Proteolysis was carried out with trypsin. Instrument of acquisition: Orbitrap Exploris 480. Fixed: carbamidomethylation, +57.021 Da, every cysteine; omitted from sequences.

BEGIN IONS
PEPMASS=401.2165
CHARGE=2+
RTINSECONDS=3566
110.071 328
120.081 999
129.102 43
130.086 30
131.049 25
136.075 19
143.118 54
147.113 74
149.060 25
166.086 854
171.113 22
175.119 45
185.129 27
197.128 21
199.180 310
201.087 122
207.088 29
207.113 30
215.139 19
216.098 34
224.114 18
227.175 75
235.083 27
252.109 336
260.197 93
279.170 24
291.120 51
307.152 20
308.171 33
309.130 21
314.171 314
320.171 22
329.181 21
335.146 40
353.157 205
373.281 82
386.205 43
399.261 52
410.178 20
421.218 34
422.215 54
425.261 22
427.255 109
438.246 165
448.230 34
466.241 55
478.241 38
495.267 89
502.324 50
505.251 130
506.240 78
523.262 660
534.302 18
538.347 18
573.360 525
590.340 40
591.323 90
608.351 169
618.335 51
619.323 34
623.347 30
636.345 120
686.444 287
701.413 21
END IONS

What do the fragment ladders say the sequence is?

A neutral mass of 800.418 Da follows from the precursor at m/z 401.2165 with charge 2+.

From a start of one proton (1.007), the b ions read from the N-terminal end:
b2 252.109: +251.102 = possibly H + N
b3 353.157: +101.048 = T
b4 466.241: +113.084 = L/I
b5 523.262: +57.021 = G
b6 636.345: +113.083 = L/I
Going from the last b ion to the whole peptide (MH+ minus water): 147.07 = F

What the steps support is (251.102 Da)TLGLF; they leave the rest open. I and L are not distinguished.

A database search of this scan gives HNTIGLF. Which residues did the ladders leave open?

The gap of 251.102 is HN, calculated 251.102.
Whole peptide: calculated 800.418 Da, measured 800.418.

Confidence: probable
Explained peaks: imm H 110.071, imm F 120.081, int(IG-CO) 143.118, y1 166.086, int(IG) 171.113, int(TI-H2O) 197.128, int(TI) 215.139, int(NT) 216.098, a2 224.114, b2-NH3 235.083, b2 252.109, y2 279.170, int(NTI) 329.181, b3-H2O 335.146, b3 353.157, int(NTIG) 386.205, a4 438.246, b4-H2O 448.230, b4 466.241, a5 495.267, b5-H2O 505.251, b5-NH3 506.240, b5 523.262, a6 608.351, b6-H2O 618.335, b6-NH3 619.323, b6 636.345